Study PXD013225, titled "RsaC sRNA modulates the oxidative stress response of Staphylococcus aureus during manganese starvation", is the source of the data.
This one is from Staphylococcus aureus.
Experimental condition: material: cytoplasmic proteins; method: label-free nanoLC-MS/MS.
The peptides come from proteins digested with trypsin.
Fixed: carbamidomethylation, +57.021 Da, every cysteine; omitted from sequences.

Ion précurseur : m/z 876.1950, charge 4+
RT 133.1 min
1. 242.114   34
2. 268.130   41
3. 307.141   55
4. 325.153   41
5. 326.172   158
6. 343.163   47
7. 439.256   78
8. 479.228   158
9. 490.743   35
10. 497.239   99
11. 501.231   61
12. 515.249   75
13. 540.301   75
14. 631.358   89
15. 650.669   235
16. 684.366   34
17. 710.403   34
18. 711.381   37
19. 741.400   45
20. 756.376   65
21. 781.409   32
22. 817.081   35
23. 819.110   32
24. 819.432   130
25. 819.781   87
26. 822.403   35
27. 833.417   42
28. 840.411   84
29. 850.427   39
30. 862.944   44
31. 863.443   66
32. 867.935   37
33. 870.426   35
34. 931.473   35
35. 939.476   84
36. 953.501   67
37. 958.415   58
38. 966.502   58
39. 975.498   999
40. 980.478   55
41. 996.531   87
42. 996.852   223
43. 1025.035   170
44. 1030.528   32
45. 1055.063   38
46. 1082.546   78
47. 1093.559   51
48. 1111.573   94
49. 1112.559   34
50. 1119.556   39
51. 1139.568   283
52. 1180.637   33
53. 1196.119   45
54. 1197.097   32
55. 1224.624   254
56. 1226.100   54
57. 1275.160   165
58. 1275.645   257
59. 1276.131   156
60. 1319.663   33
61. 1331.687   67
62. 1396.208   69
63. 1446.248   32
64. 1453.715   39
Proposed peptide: TAGPSTPVEITGINDVPQAGDRFVVFSDEKQAR
Match probability: 90%
Modifications: none
Chemical formula: C152H241N43O52
Theoretical neutral mass: 3500.7536 Da
Backbone bonds with an ion: 14 of 32
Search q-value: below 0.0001
Stretches of unproven order: T1-T6, P7-V8, T11-G12, P17-Q18, A19-D21, R22-V25, S27-D28, E29-R33
What each peak is:
1. 242.114   34 internal-GPS
2. 268.130   41 none
3. 307.141   55 none
4. 325.153   41 none
5. 326.172   158 internal-PVE
6. 343.163   47 internal-IND
7. 439.256   78 internal-PVEI
8. 479.228   158 none
9. 490.743   35 y8++
10. 497.239   99 b6-H2O
11. 501.231   61 internal-DEKQ
12. 515.249   75 b6
13. 540.301   75 internal-PVEIT
14. 631.358   89 y5
15. 650.669   235 y17+++
16. 684.366   34 none
17. 710.403   34 none
18. 711.381   37 b8
19. 741.400   45 y12++
20. 756.376   65 none
21. 781.409   32 none
22. 817.081   35 none
23. 819.110   32 none
24. 819.432   130 none
25. 819.781   87 none
26. 822.403   35 b9-H2O
27. 833.417   42 y7
28. 840.411   84 b9
29. 850.427   39 y23+++
30. 862.944   44 y15++
31. 863.443   66 y15++ 13C
32. 867.935   37 none
33. 870.426   35 none
34. 931.473   35 none
35. 939.476   84 none
36. 953.501   67 b10
37. 958.415   58 none
38. 966.502   58 y17-H2O++
39. 975.498   999 y17++
40. 980.478   55 y8
41. 996.531   87 y27+++
42. 996.852   223 none
43. 1025.035   170 y18++
44. 1030.528   32 none
45. 1055.063   38 none
46. 1082.546   78 y19++
47. 1093.559   51 b12-H2O
48. 1111.573   94 b12
49. 1112.559   34 none
50. 1119.556   39 none
51. 1139.568   283 y20++
52. 1180.637   33 none
53. 1196.119   45 y21++
54. 1197.097   32 none
55. 1224.624   254 none
56. 1226.100   54 none
57. 1275.160   165 y23++
58. 1275.645   257 none
59. 1276.131   156 none
60. 1319.663   33 none
61. 1331.687   67 y24++
62. 1396.208   69 y25++
63. 1446.248   32 none
64. 1453.715   39 b15